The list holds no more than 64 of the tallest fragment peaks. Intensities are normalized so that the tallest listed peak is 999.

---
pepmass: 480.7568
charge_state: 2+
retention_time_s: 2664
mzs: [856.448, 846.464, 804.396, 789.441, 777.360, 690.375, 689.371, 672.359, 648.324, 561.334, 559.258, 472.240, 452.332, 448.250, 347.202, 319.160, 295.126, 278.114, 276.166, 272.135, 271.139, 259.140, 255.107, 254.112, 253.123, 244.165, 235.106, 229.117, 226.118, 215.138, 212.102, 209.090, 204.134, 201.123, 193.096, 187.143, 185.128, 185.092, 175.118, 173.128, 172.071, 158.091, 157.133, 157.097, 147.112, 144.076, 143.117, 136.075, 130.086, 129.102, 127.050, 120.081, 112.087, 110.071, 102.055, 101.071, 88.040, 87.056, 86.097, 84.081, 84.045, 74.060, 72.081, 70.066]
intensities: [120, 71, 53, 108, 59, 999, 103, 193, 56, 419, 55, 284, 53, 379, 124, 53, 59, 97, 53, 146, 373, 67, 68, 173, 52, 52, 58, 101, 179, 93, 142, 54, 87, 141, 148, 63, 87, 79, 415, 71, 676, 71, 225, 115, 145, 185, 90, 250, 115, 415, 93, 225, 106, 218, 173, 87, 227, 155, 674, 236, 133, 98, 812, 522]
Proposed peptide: NGVELTATR
Est. probability: 0.90
Precursor mass error: -4.7 ppm; Backbone bonds with an ion: 8 of 8; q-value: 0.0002; Taxon: Mus musculus; Neutral mass: 959.499 Da; Order not shown by the fragments: none
Ion assignments:
V immonium	72.081
T immonium	74.060
E-H2O immonium	84.045
L/I immonium	86.097
a1	87.056
E immonium	102.055
R-NH3 immonium	112.087
internal-GV-CO	129.102
a2	144.076
internal-GV	157.097
y1-NH3	158.091
b2	172.071
y1	175.118
internal-LT-CO	187.143
internal-VE-CO	201.123
internal-LT	215.138
internal-VE	229.117
b3-NH3	254.112
y2-NH3	259.140
b3	271.139
y2	276.166
y3	347.202
y4	448.250
prec-NH3++	472.240
y5	561.334
y6-H2O	672.359
y6	690.375
y7	789.441
y8	846.464

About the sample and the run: The sample originates from Mus musculus. Sample conditions: genotype: wild type. Protein digestion was performed with trypsin. Run on Q Exactive Plus, fragmented with HCD.